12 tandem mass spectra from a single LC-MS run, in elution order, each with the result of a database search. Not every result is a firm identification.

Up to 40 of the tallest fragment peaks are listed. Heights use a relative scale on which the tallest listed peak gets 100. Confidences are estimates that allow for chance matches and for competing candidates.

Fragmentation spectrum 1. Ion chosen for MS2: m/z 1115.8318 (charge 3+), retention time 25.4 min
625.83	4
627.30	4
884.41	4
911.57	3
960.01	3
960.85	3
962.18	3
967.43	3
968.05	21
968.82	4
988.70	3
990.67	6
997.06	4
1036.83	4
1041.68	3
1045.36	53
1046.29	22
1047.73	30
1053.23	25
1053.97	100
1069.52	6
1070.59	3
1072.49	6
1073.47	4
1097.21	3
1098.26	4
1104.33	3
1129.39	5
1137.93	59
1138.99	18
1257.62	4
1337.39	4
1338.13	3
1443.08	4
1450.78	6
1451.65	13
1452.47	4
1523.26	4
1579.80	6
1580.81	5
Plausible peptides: {"GMP[Oxidation]GSP[Oxidation]GGP[Oxidation]GNDGKP[Oxidation]GPP[Oxidation]GSQGESGRP[Oxidation]GP[Oxidation]PGPSGPR": 0.25, "GM[Oxidation]P[Oxidation]GSPGGP[Oxidation]GNDGKP[Oxidation]GPP[Oxidation]GSQGESGRP[Oxidation]GPP[Oxidation]GPSGPR": 0.10}
These differ only in where the modification sits.
Explained peaks under the best match:
  625.83 y13(2+)
  911.57 y19(2+)
  960.01 y20(2+)
  988.70 y21(2+)
  1045.36 y22(2+)
  1137.93 y24(2+)
  1337.39 y28(2+)
  1450.78 y31(2+)
  1053.23 y34(3+)
  1072.49 b12
  1129.39 b13
  1257.62 b14
  1073.47 b12 iso1

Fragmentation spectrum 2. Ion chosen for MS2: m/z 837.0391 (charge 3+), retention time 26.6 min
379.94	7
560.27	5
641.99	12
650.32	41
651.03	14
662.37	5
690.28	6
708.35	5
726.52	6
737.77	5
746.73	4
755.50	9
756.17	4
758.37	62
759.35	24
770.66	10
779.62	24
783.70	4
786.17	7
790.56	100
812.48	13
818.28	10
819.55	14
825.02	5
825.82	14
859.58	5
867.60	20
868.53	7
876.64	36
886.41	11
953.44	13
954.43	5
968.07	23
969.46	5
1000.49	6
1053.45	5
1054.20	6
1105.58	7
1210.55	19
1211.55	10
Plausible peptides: {"GDAGPAGP[Oxidation]KGEP[Oxidation]GSP[Oxidation]GENGAP[Oxidation]GQMGPR": 0.15, "GDAGP[Oxidation]AGPKGEP[Oxidation]GSP[Oxidation]GENGAP[Oxidation]GQMGPR": 0.15}
These differ only in where the modification sits.
Explained peaks under the best match:
  758.37 y7
  379.94 y7(2+)
  886.41 y9
  1000.49 y10
  650.32 y13(2+)
  818.28 y26(3+)
  953.44 b11
  1210.55 b14
  755.50 b17(2+)
  812.48 b18(2+)
  876.64 b20(2+)
  867.60 b20-H2O(2+)
  759.35 y7 iso1
  954.43 b11 iso1
  1211.55 b14 iso1

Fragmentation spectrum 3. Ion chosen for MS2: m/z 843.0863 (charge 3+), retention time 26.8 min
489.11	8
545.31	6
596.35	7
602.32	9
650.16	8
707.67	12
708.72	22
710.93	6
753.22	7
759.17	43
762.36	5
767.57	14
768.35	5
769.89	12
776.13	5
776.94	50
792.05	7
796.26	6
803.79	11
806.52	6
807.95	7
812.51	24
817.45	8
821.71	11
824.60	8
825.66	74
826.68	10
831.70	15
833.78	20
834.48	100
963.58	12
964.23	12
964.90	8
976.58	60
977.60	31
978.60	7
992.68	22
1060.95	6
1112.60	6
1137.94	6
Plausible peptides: {"GPVGPHGPP[Oxidation]GKDGTSGHP[Oxidation]GPIGP[Oxidation]PGPR": 0.25, "GPVGPHGPP[Oxidation]GKDGTSGHPGP[Oxidation]IGPP[Oxidation]GPR": 0.05, "GPVGPHGPP[Oxidation]GKDGTSGHP[Oxidation]GP[Oxidation]IGPPGPR": 0.05}
These differ only in where the modification sits.
Explained peaks under the best match:
  596.35 y6
  806.52 y8
  976.58 y10
  708.72 y15(2+)
  963.58 y20(2+)
  1137.94 y24(2+)
  759.17 y24(3+)
  545.31 b6
  602.32 b7
  812.51 b9
  1112.60 b12
  767.57 b17-H2O(2+)
  707.67 y22(3+) or b16(2+)
  977.60 y10 iso1

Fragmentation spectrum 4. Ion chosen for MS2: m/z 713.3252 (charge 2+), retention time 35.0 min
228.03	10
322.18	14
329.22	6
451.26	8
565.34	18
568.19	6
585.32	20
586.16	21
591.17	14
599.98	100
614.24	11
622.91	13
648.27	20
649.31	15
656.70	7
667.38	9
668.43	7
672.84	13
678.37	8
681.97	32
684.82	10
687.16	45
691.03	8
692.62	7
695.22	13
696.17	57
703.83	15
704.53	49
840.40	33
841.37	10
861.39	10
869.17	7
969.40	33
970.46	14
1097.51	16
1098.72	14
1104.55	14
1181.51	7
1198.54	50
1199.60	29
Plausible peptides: {"[Carbamidomethyl]-GITQEQM[Oxidation]NEFR": 0.60}
Explained peaks:
  322.18 y2
  451.26 y3
  565.34 y4
  840.40 y6
  969.40 y7
  1097.51 y8
  1198.54 y9
  599.98 y9(2+)
  656.70 y10(2+)
  228.03 b2
  329.22 b3
  586.16 b5
  861.39 b7
  1104.55 b9
  695.22 y5-NH3
  1181.51 y9-NH3
  568.19 b5-H2O
  704.53 p-H2O(2+)
  841.37 y6 iso1
  970.46 y7 iso1
  1199.60 y9 iso1

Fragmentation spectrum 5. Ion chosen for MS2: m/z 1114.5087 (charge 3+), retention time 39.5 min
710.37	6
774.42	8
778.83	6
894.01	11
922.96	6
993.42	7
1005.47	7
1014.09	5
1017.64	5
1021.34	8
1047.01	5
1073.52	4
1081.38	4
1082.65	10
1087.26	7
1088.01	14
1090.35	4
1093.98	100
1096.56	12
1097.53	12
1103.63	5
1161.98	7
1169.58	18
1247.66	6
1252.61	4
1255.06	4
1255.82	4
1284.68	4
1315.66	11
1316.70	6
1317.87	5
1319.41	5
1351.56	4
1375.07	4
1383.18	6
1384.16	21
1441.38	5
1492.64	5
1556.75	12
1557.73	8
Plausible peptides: none found

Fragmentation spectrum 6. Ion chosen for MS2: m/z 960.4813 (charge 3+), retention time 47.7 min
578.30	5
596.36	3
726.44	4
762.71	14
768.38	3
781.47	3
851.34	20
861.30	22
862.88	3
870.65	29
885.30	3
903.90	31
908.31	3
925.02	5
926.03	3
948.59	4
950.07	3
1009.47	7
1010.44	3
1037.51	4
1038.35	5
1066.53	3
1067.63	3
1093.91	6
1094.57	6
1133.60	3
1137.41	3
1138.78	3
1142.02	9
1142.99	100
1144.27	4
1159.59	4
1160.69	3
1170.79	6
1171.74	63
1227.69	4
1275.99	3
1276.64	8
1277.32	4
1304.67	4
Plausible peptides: {"GLTGPIGPP[Oxidation]GPAGAPGDKGEAGPSGPP[Oxidation]GPTGAR": 0.35}
Explained peaks:
  768.38 y8
  1009.47 y11
  1066.53 y12
  1137.41 y13
  726.44 y16(2+)
  861.30 y19(2+)
  925.02 y21(2+)
  1037.51 y24(2+)
  1142.99 y26(2+)
  1227.69 y28(2+)
  851.34 y29(3+)
  1304.67 y30(2+)
  903.90 y31(3+)
  596.36 b7
  1159.59 b14
  578.30 b7-H2O
  1010.44 y11 iso1
  1067.63 y12 iso1
  1160.69 b14 iso1

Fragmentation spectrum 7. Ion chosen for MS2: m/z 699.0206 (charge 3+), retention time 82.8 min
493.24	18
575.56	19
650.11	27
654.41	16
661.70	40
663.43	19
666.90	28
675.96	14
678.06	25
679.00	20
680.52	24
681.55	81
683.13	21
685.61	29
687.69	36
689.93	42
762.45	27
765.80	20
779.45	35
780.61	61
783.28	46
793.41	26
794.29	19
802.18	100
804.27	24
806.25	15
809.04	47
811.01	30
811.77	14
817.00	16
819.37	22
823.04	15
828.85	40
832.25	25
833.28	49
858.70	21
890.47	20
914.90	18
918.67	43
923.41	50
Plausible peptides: {"SYELPDGQVITIGN[Deamidated]ERFR": 0.15, "SYELPDGQVITIGNER[Deamidated]FR": 0.10}
These differ only in where the modification sits.
Explained peaks under the best match:
  779.45 y6
  802.18 y14(2+)
  858.70 y15(2+)
  923.41 y16(2+)
  493.24 b4
  890.47 b8
  687.69 b13(2+)
  762.45 b7 or y6-NH3

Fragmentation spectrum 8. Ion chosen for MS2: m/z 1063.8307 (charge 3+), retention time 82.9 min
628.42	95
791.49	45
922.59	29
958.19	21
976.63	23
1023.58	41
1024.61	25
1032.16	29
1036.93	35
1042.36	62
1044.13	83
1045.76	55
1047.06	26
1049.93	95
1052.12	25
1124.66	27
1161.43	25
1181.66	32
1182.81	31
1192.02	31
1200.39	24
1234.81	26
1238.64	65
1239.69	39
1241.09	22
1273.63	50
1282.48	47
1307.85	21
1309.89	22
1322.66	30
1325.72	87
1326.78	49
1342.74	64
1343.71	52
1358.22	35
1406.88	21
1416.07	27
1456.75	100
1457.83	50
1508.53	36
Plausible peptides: no peptide assigned

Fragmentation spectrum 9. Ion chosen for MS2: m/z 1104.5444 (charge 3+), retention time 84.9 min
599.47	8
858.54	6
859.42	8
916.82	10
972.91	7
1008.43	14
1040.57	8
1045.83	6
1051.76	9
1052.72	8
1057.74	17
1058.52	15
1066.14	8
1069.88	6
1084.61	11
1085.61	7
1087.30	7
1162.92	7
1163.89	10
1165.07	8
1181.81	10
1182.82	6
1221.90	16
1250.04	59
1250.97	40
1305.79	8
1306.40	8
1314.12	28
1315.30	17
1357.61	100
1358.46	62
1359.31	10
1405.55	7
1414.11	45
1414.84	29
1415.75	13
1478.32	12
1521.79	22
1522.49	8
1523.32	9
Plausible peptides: {"AAQSQLSQGDLVVAIDGVNTDTMTH[Carbamidomethyl]LEAQNK": 0.10, "AAQSQLSQGDLVVAIDGVNTDTM[Carbamidomethyl]THLEAQNK": 0.10, "AAQSQLSQGDLVVAIDGVNTD[Carbamidomethyl]TMTHLEAQNK": 0.10, "AAQSQLSQGDLVVAIDGVNTDTMTHLE[Carbamidomethyl]AQNK": 0.05}
These differ only in where the modification sits.
Explained peaks under the best match:
  858.54 y15(2+)
  972.91 y17(2+)
  1008.43 y18(2+)
  1057.74 y19(2+)
  1163.89 y21(2+)
  1250.04 y23(2+)
  1314.12 y24(2+)
  1357.61 y25(2+)
  1414.11 y26(2+)
  599.47 b6
  1305.79 b25(2+)

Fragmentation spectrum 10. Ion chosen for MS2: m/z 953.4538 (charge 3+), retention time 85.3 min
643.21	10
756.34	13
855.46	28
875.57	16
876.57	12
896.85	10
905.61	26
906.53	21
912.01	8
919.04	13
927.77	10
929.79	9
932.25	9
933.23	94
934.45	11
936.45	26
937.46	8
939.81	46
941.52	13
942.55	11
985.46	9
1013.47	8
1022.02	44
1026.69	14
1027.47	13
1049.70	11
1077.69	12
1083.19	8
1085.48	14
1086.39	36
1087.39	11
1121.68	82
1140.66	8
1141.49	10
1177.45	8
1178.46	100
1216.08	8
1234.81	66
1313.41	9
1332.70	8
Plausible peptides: {"SFRILAQMTGTEYMQ[Deamidated]DPDEEALRR": 0.20, "SFRILAQ[Deamidated]MTGTEYMQDPDEEALRR": 0.10}
These differ only in where the modification sits.
Explained peaks under the best match:
  985.46 y8
  1022.02 y17(2+)
  1086.39 y18(2+)
  1121.68 y19(2+)
  1178.46 y20(2+)
  1234.81 y21(2+)
  875.57 y22(3+)
  756.34 y6-NH3

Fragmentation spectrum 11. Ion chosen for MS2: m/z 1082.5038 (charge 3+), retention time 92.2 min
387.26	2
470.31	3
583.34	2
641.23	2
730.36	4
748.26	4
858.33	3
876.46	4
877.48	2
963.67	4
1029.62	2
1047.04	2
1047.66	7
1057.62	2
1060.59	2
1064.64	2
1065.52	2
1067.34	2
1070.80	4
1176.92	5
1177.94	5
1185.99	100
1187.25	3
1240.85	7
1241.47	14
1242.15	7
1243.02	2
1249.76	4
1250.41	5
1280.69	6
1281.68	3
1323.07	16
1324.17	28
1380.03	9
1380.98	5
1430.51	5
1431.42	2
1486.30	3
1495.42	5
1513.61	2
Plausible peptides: {"C[Carbamidomethyl]PETLFQPSFIGMESAGIH[Carbamidomethyl]ETTYNSIMK": 0.15, "C[Carbamidomethyl]PETLFQPSFIGMESAGIHE[Carbamidomethyl]TTYNSIMK": 0.10, "C[Carbamidomethyl]PETLFQPSFIGMESAGIHETTYNSIM[Carbamidomethyl]K": 0.10}
These differ only in where the modification sits.
Explained peaks under the best match:
  1280.69 y10
  963.67 y17(2+)
  1185.99 y21(2+)
  1249.76 y22(2+)
  1323.07 y23(2+)
  1380.03 y24(2+)
  1430.51 y25(2+)
  387.26 b3
  748.26 b6
  876.46 b7
  1060.59 b9
  1241.47 y22-NH3(2+)
  583.34 b5-H2O
  730.36 b6-H2O
  877.48 b7 iso1
  1281.68 y10 iso1

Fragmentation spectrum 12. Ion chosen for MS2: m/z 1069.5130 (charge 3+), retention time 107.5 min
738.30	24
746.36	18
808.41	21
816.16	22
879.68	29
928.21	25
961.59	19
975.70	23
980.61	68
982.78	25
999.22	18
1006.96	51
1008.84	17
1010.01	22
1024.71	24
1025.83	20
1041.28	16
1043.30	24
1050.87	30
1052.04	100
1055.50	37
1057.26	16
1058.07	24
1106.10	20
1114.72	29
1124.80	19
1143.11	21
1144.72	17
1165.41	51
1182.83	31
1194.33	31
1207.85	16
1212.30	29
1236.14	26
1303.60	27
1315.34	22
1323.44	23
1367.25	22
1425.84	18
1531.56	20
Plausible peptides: {"[Carbamidomethyl]-DIKEKLC[Carbamidomethyl]YVALDFENEMATAASSSSLEK": 0.15, "DIK[Carbamidomethyl]EKLC[Carbamidomethyl]YVALDFENEMATAASSSSLEK": 0.05, "DIKEK[Carbamidomethyl]LC[Carbamidomethyl]YVALDFENEMATAASSSSLEK": 0.05}
These differ only in where the modification sits.
Explained peaks under the best match:
  808.41 y8
  879.68 y9
  980.61 y10
  1182.83 y12
  1425.84 y14
  1050.87 y20(2+)
  1212.30 y22(2+)

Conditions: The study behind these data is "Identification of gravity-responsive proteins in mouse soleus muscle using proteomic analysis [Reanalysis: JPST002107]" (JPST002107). The biological material was derived from Mus musculus. Experimental condition: strain: C57BL/6J; material: soleus muscle; treatment: hypergravity. enzyme=trypsin. For these measurements the instrument was LTQ Orbitrap Elite. The fragment scans are low resolution (about ±0.5 m/z).